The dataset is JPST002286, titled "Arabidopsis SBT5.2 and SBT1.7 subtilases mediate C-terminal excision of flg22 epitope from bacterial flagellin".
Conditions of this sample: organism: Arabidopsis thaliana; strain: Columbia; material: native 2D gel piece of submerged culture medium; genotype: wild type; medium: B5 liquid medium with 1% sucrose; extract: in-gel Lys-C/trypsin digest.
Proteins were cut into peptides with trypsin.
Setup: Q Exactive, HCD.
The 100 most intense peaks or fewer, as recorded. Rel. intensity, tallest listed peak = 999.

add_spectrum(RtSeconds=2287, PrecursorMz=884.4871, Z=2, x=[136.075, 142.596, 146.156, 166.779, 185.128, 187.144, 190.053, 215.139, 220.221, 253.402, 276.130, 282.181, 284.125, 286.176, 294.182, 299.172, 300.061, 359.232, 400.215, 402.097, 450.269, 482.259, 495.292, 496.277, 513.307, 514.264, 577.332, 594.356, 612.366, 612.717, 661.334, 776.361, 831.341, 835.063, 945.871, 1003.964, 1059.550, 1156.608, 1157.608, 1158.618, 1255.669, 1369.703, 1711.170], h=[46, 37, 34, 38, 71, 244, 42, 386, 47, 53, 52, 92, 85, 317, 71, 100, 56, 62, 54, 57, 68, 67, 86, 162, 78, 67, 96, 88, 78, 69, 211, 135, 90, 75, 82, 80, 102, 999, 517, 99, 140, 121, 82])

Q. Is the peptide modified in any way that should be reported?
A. No.

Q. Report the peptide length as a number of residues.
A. 16 amino acid residues.

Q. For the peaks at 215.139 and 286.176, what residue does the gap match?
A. The distance between the peaks is 71.037, which fits the residue mass of alanine (A), 71.037.

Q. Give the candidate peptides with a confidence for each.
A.
- TLALNVPALVDFGYFK, secure

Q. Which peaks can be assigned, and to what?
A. Y immonium = 136.075 | internal LA = 185.128 | a_2 = 187.144 | b_2 = 215.139 | internal PAL = 282.181 | b_3 = 286.176 | y_2 = 294.182 | internal ALN = 299.172 | b_5-H2O = 495.292 | b_5-NH3 = 496.277 | b_5 = 513.307 | y_4 = 514.264 | b_6-H2O = 594.356 | b_6 = 612.366 | y_5 = 661.334 | y_6 = 776.361 | y_9 = 1059.550 | y_10 = 1156.608 | y_10 13C = 1157.608 | y_10 13C2 = 1158.618 | y_11 = 1255.669 | y_12 = 1369.703